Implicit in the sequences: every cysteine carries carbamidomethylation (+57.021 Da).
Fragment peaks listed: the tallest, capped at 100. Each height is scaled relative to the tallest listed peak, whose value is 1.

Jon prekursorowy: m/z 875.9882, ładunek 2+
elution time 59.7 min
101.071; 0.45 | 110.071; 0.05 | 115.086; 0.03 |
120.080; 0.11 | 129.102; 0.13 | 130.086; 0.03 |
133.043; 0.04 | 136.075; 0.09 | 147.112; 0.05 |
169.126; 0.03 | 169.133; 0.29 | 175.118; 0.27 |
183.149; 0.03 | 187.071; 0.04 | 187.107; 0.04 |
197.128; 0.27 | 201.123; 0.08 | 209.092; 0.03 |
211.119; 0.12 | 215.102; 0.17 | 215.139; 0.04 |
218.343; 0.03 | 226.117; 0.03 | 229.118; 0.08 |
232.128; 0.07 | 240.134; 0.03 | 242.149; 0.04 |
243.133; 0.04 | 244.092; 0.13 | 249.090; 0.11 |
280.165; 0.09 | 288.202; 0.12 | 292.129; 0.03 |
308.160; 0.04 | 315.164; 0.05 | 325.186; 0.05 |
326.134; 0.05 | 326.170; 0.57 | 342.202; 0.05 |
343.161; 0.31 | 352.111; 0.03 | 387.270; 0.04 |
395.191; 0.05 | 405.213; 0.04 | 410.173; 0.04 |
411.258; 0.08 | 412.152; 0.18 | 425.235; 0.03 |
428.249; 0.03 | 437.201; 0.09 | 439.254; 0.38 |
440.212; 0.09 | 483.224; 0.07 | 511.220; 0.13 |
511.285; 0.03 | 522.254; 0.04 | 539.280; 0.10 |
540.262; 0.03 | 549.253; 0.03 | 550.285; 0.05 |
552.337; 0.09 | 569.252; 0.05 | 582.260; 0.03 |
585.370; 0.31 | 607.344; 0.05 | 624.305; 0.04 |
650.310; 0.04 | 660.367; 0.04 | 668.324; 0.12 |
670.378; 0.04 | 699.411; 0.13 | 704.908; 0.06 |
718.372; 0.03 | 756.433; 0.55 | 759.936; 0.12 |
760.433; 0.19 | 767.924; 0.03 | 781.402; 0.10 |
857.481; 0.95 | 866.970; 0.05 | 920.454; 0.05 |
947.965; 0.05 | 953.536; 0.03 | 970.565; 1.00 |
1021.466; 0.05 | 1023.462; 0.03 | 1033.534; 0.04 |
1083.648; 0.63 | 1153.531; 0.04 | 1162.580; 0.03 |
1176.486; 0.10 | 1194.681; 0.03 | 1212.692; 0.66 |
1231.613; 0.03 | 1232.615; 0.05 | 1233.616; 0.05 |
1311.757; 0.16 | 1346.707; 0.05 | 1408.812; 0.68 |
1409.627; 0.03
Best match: VDQPVEIITGNPTVIR (secure)
Modifications: none | Mass error: -0.4 ppm | Explained intensity: 77% | Backbone bonds with an ion: 13 of 15 | Residues whose order the peaks leave open: V1-D2, P12-T13
Annotated peaks: [(175.118, "y1+"), (288.202, "y2+"), (387.270, "y3+"), (585.370, "y5+"), (699.411, "y6+"), (756.433, "y7+"), (857.481, "y8+"), (970.565, "y9+"), (1083.648, "y10+"), (1212.692, "y11+"), (1311.757, "y12+"), (1408.812, "y13+"), (704.908, "y13++"), (215.102, "b2+"), (343.161, "b3+"), (440.212, "b4+"), (539.280, "b5+"), (668.324, "b6+"), (781.402, "b7+"), (953.536, "y9-NH3+"), (1194.681, "y11-H2O+"), (759.936, "y14-H2O++"), (326.134, "b3-NH3+"), (522.254, "b5-NH3+"), (650.310, "b6-H2O+"), (187.107, "a2+"), (315.164, "a3+"), (511.285, "a5+"), (169.133, "PV-CO internal"), (197.128, "PV internal"), (201.123, "TV internal"), (215.139, "IT internal"), (226.117, "QP internal"), (229.118, "VE internal"), (243.133, "EI internal"), (244.092, "DQ internal"), (308.160, "PVE-H2O internal"), (325.186, "QPV internal"), (326.170, "PVE internal"), (342.202, "VEI internal"), (411.258, "PTVI internal"), (439.254, "PVEI internal"), (552.337, "PVEII internal"), (101.071, "immonium Q"), (760.433, "y14-H2O++ iso1")]

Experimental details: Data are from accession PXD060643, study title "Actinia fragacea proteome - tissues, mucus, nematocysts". Organism(s): Actinia fragacea. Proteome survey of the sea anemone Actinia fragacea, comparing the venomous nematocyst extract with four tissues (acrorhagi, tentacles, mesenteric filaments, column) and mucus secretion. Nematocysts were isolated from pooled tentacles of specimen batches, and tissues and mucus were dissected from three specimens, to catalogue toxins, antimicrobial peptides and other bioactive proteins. Sample conditions: material: nematocysts; extract: SDT buffer protein extract, trypsin digest. Enzymatic digestion was performed using trypsin. These spectra were measured on Q Exactive HF.